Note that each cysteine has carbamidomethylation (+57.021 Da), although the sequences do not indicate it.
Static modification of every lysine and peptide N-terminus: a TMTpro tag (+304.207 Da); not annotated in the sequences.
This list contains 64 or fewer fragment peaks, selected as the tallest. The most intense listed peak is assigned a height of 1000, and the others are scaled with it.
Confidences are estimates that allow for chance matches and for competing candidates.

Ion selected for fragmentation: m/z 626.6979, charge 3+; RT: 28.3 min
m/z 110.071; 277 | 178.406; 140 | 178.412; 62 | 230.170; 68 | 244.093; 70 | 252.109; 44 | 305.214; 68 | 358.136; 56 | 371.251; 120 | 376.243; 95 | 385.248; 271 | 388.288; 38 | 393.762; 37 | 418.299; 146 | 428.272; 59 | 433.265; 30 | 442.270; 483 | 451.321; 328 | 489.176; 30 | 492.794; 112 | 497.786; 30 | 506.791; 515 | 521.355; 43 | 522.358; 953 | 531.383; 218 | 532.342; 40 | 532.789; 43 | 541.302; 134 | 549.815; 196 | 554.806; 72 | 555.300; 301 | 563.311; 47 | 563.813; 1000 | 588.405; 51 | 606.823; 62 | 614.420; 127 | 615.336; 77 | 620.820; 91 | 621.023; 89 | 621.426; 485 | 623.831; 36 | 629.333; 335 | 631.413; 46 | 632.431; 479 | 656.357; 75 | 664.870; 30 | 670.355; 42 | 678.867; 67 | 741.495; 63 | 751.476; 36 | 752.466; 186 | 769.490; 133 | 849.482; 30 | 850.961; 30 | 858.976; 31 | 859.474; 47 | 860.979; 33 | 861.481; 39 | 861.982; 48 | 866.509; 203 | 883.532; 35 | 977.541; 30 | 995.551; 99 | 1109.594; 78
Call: LLTHNENMVAK (confidence 99%)
PTMs: only the fixed ones
Formula: C70[13C]14H142N18[15N]4O23S
Error: +1.5 ppm
Matched intensity: 82%
From protein: Large ribosomal subunit protein uL1 (RPL10A, P62906)
Position in protein: 137-147
What each peak is:
451.32 → y1 +K
522.36 → y2 +A
621.43 → y3 +V
752.47 → y4 +M
866.51 → y5 +N
995.55 → y6 +E
1109.59 → y7 +N
555.30 → y7^2
623.83 → y8^2 +H
418.30 → b1 +L
531.38 → b2 +L
632.43 → b3 +T
769.49 → b4 +H
385.25 → b4^2
883.53 → b5 +N
442.27 → b5^2
506.79 → b6^2 +E
563.81 → b7^2 +N
629.33 → b8^2 +M
678.87 → b9^2 +V
849.48 → y5-17
977.54 → y6-18
614.42 → b3-18
751.48 → b4-18
376.24 → b4-18^2
433.27 → b5-18^2
497.79 → b6-18^2
554.81 → b7-18^2
620.82 → b8-17^2
670.36 → b9-17^2
741.50 → a4
621.02 → precursor-17^3
244.09 → NE internal
252.11 → HN internal
358.14 → NEN internal
489.18 → NENM internal
110.07 → imm(H)
305.21 → tag ion

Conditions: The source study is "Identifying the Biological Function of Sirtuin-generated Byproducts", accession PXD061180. Sample species: Homo sapiens. Conditions of this sample: strain: HCT116; material: cell lysate; extract: soluble fraction after 48-58 °C heat gradient; multiplexed treatments: water control, O-acetyl-ADP-ribose, ADP-ribose, nicotinamide, NAD, AMP (1 mM each). Proteolytic enzyme: trypsin. Tandem mass spectra were obtained on Orbitrap Fusion Lumos by means of HCD fragmentation.